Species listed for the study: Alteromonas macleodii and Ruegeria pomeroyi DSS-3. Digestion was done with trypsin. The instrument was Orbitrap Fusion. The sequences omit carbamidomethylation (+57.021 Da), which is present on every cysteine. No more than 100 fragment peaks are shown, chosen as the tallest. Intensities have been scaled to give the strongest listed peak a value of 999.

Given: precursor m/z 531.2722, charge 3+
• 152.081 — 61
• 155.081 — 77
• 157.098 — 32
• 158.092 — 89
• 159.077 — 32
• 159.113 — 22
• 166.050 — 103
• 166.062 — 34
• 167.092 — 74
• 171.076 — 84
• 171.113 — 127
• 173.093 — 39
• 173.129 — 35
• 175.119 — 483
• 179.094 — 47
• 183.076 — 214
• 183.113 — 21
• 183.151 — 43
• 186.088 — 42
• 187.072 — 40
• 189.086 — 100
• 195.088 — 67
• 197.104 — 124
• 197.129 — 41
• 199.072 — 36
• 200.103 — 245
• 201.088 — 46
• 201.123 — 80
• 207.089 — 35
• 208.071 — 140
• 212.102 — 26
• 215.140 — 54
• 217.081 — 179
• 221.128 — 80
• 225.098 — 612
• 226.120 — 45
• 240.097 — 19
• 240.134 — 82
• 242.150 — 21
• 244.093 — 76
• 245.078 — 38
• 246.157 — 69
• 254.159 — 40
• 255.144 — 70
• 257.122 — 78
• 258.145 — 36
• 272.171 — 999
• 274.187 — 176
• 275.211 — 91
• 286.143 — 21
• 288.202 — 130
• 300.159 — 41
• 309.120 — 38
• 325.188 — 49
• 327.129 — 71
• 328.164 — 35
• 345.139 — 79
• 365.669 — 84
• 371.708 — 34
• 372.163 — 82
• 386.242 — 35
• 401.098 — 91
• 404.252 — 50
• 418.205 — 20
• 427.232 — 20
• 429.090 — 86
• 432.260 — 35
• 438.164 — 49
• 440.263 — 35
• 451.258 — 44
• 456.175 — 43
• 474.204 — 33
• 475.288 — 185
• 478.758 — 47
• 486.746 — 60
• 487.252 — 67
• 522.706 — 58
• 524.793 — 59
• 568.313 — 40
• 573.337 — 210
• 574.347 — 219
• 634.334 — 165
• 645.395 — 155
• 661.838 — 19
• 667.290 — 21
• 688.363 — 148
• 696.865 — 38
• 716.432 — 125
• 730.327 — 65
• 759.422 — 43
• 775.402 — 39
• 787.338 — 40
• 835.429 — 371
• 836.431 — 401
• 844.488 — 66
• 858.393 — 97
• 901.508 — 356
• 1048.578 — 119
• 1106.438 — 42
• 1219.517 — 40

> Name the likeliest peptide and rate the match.
AQGADTFGGAAAVAEKK
Est. probability: 99%

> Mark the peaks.
901.508 is y10, 200.103 is b2, 574.347 is y5, 183.076 is b2-NH3, 475.288 is y4, 645.395 is y6, 716.432 is y7, 1048.578 is y11, 275.211 is y2, 345.139 is int(GADT), 257.122 is b3, 244.093 is int(GAD), 844.488 is y9, 730.327 is b8-H2O, 524.793 is y11++, 404.252 is y3, 451.258 is y10++, 186.088 is int(GGA), 787.338 is b9-H2O, 696.865 is y15++, 328.164 is b4, 386.242 is y3-H2O, 242.150 is int(AAV), 240.097 is b3-NH3

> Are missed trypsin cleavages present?
After K16; 1 in total.

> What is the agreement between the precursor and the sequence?
The theoretical m/z is 531.2740, which gives an error of -3.4 ppm.

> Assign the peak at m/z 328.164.
At m/z 328.164: b4, corresponding to the first 4 residues (AQGA), charge 1+.